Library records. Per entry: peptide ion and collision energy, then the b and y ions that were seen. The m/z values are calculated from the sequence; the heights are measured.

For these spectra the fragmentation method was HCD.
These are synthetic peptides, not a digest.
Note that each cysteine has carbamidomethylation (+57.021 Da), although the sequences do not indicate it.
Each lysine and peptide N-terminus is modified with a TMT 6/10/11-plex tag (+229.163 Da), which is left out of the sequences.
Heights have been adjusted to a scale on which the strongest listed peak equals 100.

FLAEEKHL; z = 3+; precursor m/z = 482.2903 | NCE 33
132.102:3.0 y1
269.161:21.0 y2
313.713:6.0 y3^2
377.239:5.0 b1
378.234:3.0 y4^2
442.756:2.0 y5^2
478.274:2.0 y6^2
490.323:9.0 b2
534.816:2.0 y7^2
561.360:11.0 b3
588.855:100.0 b6^2
626.419:3.0 y3
657.385:8.0 b7^2
690.402:11.0 b4
755.461:1.0 y4
819.445:7.0 b5

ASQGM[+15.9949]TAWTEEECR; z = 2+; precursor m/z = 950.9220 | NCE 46
175.119:70.0 y1
301.207:89.0 b1
335.150:100.0 y2
388.239:63.0 b2
464.192:35.0 y3
516.298:37.0 b3
573.319:56.0 b4
593.235:30.0 y4
720.355:4.0 b5
722.277:27.0 y5
821.402:2.0 b6
823.325:10.0 y6
892.440:2.0 b7
1009.404:8.0 y7
1080.442:47.0 y8
1181.489:6.0 y9

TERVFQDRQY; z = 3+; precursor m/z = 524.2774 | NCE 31
182.081:15.0 y1
308.684:23.0 b3^2
310.140:2.0 y2
331.218:6.0 b1
358.219:3.0 b4^2
428.701:2.0 y6^2
431.753:8.0 b5^2
460.260:17.0 b2
466.241:41.0 y3
495.782:18.0 b6^2
553.296:100.0 b7^2
556.286:16.0 y8^2
581.268:18.0 y4
631.346:25.0 b8^2
709.326:50.0 y5
856.395:26.0 y6
955.463:14.0 y7

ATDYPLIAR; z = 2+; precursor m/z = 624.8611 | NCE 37
175.119:47.0 y1
246.156:7.0 y2
301.207:15.0 b1
359.240:3.0 y3
402.255:6.0 b2
472.324:1.0 y4
517.282:82.0 b3
569.377:14.0 y5
680.345:69.0 b4
732.440:100.0 y6
777.398:11.0 b5
847.467:7.0 y7
890.482:44.0 b6
948.515:14.0 y8
1003.566:9.0 b7

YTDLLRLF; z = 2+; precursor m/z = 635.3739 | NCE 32
166.086:6.0 y1
279.170:8.0 y2
393.234:13.0 b1
435.271:5.0 y3
494.281:6.0 b2
496.292:53.0 b6^2
548.355:3.0 y4
552.834:13.0 b7^2
609.308:100.0 b3
661.440:79.0 y5
722.392:46.0 b4
776.466:8.0 y6
835.476:19.0 b5
877.514:18.0 y7

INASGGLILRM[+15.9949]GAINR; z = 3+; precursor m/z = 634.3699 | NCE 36
175.119:54.5 y1
343.254:27.3 b1
457.297:9.1 b2
530.305:36.4 y5
615.366:9.1 b4
729.409:63.6 b6
750.432:18.2 b13^2
779.928:9.1 y15^2
842.493:100.0 b7
863.995:9.1 b15^2
955.577:27.3 b8
1068.661:9.1 b9

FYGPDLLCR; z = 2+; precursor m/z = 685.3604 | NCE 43
175.119:60.0 y1
335.150:18.0 y2
377.239:70.0 b1
387.202:4.0 y6^2
448.234:10.0 y3
540.302:27.0 b2
561.318:97.0 y4
597.323:38.0 b3
676.345:4.0 y5
694.376:1.0 b4
773.397:6.0 y6
809.403:100.0 b5
830.419:15.0 y7
922.487:17.0 b6
993.482:15.0 y8
1035.571:3.0 b7

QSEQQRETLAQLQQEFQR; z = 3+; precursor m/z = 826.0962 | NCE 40
120.081:60.0 immonium F
175.119:100.0 y1
303.178:18.0 y2
358.229:56.0 b1
445.261:30.0 b2
450.246:44.0 y3
493.764:13.0 b6^2
558.286:7.0 b7^2
574.303:65.0 b3
579.289:20.0 y4
608.810:20.0 b8^2
665.352:36.0 b9^2
700.870:44.0 b10^2
702.362:47.0 b4
707.347:22.0 y5
764.899:93.0 b11^2
821.442:21.0 b12^2
823.934:4.0 y13^2
830.421:33.0 b5
835.406:34.0 y6
885.471:20.0 b13^2
948.490:36.0 y7
949.500:24.0 b14^2
951.993:5.0 y15^2
1016.514:4.0 y16^2
1060.030:8.0 y17^2
1076.548:28.0 y8
1147.585:49.0 y9
1151.585:11.0 b17^2
1260.670:21.0 y10
1329.696:4.0 b9
1361.717:24.0 y11
1400.733:8.0 b10
1490.760:20.0 y12
1528.792:5.0 b11